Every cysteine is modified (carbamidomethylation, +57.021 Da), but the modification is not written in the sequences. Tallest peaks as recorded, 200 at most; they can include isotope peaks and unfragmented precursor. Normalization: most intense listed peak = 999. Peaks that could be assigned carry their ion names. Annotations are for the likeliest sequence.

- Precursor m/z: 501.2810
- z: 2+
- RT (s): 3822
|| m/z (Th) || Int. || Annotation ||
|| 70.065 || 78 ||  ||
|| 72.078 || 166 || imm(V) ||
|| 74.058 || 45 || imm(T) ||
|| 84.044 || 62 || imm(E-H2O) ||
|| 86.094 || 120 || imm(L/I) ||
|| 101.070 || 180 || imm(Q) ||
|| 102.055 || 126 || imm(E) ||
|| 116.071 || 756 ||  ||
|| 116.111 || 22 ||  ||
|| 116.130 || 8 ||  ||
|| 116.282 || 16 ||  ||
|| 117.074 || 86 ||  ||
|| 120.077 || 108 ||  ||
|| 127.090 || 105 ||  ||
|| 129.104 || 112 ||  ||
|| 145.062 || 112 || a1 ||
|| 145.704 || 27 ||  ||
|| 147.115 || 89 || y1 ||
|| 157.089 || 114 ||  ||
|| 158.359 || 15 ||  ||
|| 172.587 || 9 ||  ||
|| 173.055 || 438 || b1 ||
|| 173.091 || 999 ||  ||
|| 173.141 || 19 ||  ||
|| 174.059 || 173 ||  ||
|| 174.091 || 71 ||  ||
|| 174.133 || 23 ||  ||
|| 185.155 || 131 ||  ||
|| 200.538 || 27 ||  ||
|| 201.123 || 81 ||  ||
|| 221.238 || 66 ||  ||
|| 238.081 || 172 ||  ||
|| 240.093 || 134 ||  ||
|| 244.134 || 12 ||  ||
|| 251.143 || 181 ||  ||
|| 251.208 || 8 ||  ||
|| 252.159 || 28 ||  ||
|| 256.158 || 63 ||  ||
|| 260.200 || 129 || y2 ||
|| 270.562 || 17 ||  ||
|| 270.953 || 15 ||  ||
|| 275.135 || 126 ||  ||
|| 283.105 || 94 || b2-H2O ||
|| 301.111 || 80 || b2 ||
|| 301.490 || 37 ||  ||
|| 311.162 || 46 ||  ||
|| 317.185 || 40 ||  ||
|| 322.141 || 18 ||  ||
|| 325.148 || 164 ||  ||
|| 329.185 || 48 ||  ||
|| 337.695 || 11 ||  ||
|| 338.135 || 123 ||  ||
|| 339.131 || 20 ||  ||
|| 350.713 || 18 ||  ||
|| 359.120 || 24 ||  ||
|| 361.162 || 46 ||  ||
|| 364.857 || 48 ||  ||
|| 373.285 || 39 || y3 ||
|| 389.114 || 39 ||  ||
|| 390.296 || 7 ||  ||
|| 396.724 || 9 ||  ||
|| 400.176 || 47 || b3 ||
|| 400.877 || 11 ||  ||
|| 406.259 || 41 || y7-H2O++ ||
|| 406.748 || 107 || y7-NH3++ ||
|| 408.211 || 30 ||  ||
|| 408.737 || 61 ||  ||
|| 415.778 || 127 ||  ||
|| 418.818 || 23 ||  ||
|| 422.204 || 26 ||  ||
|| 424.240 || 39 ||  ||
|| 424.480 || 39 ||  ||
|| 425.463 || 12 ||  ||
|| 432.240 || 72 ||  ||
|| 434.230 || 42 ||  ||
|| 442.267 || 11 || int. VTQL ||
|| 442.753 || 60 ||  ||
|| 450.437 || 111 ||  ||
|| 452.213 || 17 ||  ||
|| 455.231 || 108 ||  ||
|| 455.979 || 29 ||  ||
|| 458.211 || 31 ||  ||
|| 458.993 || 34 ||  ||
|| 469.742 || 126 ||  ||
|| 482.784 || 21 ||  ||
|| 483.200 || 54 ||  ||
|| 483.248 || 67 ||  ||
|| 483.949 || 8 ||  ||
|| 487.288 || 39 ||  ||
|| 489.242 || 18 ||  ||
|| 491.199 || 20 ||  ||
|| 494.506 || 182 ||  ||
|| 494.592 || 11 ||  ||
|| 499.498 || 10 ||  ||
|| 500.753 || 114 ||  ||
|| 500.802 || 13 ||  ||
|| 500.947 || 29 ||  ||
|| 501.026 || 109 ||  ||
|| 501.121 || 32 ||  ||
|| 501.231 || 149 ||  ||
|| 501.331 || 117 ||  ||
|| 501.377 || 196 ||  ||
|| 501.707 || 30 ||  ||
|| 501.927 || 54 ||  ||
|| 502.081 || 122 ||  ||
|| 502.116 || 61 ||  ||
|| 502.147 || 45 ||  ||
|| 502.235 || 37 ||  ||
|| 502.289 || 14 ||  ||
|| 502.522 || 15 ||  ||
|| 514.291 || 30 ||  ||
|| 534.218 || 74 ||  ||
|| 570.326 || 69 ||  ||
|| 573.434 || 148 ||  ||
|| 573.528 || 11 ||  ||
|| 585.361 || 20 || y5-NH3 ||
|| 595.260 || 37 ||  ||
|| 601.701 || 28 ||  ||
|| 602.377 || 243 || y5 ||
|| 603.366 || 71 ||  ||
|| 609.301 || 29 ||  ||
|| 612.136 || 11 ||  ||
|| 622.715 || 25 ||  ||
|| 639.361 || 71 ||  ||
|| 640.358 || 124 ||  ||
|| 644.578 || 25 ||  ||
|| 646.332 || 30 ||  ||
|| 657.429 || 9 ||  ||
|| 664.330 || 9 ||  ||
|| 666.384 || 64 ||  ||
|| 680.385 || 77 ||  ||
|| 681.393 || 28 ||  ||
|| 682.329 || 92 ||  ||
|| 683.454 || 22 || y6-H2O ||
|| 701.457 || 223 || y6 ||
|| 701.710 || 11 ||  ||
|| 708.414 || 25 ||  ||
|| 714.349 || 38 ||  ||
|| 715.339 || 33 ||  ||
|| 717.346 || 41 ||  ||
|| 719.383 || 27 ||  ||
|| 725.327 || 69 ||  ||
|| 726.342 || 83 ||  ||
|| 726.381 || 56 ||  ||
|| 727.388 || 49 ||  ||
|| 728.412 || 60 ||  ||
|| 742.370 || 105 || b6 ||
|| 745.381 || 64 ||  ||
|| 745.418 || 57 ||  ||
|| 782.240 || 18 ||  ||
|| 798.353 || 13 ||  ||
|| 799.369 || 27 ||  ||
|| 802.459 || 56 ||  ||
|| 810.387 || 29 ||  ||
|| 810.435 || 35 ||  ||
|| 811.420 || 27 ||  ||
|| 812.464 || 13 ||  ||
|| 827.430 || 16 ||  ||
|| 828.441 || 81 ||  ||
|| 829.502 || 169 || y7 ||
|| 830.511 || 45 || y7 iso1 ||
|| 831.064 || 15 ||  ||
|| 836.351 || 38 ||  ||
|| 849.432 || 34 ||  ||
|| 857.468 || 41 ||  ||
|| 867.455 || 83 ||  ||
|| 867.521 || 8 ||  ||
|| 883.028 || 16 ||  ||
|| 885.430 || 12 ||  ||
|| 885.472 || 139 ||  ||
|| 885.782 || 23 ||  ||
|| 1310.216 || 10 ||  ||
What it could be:
  [+43.0058]-EQVTQLLK (confidence 0.90)
Monoisotopic mass: 1000.5553 Da | Explained intensity: 22% | Bonds covered: 6 of 7 | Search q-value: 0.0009 | Protein match: Elongation factor 1-alpha (tef1A, I3R1H3) | Location: 162-169 | Protein's organism: Haloferax mediterranei

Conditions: This one is from Haloferax mediterranei ATCC 33500. The sample: strain: R-4 (ATCC 33500); material: membrane fraction (detergent micelles); genotype: wild type; treatment: anaerobic with 50 mM nitrate (denitrifying); time: 6 days anaerobic incubation; medium: 20% salt water with 0.5% yeast extract; extract: Triton X-100 solubilised membrane proteins; method: reversed-phase peptide LC, positive ESI QTOF, Auto MS/MS. Cleaved with trypsin. Fragmentation was carried out by CID.